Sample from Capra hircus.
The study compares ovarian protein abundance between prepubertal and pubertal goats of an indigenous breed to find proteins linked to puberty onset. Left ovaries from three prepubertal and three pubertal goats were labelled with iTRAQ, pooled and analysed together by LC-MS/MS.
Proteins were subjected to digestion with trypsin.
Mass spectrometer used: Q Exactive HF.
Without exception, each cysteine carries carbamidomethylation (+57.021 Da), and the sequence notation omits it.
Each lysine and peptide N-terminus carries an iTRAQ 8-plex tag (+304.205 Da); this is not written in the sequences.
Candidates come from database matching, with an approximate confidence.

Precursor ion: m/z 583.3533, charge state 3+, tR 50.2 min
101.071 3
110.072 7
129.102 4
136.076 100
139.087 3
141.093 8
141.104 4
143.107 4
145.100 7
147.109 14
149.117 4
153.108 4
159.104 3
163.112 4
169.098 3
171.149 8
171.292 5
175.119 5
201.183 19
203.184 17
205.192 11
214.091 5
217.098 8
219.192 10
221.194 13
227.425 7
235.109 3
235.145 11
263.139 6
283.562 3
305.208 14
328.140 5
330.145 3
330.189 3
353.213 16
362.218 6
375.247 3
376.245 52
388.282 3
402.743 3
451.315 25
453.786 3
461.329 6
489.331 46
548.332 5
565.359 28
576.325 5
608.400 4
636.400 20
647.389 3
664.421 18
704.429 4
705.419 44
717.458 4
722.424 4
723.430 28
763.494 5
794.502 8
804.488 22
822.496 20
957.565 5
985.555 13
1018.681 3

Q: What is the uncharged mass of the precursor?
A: Mass (neutral) 1747.038 Da, computed as (m/z − 1.00728) × 3.

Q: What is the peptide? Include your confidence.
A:
- AIFSVYVVNK (prob. 0.99)

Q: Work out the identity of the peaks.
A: 451.315 is y1, 565.359 is y2, 664.421 is y3, 763.494 is y4, 376.245 is b1, 489.331 is b2, 636.400 is b3, 723.430 is b4, 822.496 is b5, 985.555 is b6, 548.332 is y2-NH3, 705.419 is b4-H2O, 804.488 is b5-H2O, 461.329 is a2, 608.400 is a3, 794.502 is a5, 957.565 is a6, 263.139 is int. VY, 136.076 is imm. Y, 305.208 is intact tag

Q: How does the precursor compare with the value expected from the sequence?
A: The deviation from the calculated m/z of 583.3571 is -6.5 ppm.